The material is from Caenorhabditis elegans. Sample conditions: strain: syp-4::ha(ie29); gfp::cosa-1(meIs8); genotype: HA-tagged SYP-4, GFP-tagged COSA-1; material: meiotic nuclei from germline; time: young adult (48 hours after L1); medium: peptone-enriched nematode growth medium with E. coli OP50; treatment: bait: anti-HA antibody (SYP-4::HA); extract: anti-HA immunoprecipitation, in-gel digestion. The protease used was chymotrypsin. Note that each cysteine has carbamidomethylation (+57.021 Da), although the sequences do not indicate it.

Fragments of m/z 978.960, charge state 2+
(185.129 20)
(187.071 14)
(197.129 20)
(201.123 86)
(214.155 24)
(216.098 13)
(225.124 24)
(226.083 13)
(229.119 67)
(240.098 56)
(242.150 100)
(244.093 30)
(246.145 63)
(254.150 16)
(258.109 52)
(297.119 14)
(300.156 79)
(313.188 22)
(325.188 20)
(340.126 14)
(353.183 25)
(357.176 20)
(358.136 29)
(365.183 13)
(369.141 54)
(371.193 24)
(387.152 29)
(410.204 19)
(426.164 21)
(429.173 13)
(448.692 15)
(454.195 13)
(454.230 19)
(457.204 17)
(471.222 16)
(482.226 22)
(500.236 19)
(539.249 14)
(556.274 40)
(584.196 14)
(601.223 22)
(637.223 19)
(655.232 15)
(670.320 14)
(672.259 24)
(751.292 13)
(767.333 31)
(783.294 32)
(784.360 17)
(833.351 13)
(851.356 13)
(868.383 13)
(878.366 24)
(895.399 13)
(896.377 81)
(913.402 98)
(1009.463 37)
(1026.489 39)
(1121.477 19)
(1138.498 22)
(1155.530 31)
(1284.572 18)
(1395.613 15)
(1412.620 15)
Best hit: IQANENNELEEQIADLN - 0.98
Elemental formula: C80H129N23O34 | Theoretical neutral mass: 1955.9072 Da | Bonds covered: 11 of 16 | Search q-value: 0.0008 | Residues whose order the peaks leave open: I1-Q2, N4-E5, I13-D15, L16-N17
Peak labels:
int(IA): 185.129
int(AD): 187.071
a2: 214.155
int(NE-CO): 216.098
b2-NH3: 225.124
int(NE-H2O): 226.083
y2-NH3: 229.119
int(EQ-H2O): 240.098
b2: 242.150
int(NE): 244.093
y2: 246.145
int(EQ): 258.109
int(IAD): 300.156
b3: 313.188
int(NEN-H2O): 340.126
int(EQI-H2O): 353.183
int(NEL): 357.176
int(NEN): 358.136
int(EEQ-H2O): 369.141
int(EQI): 371.193
int(EEQ): 387.152
b4-NH3: 410.204
int(ANEN): 429.173
int(NNEL): 471.222
int(LEEQ): 500.236
b5-NH3: 539.249
b5: 556.274
b6: 670.320
b7-NH3: 767.333
b7: 784.360
b8-H2O: 895.399
b8-NH3: 896.377
b8: 913.402
b9-NH3: 1009.463
b9: 1026.489
b10-NH3: 1138.498
b10: 1155.530
b11: 1284.572
b12-NH3: 1395.613
b12: 1412.620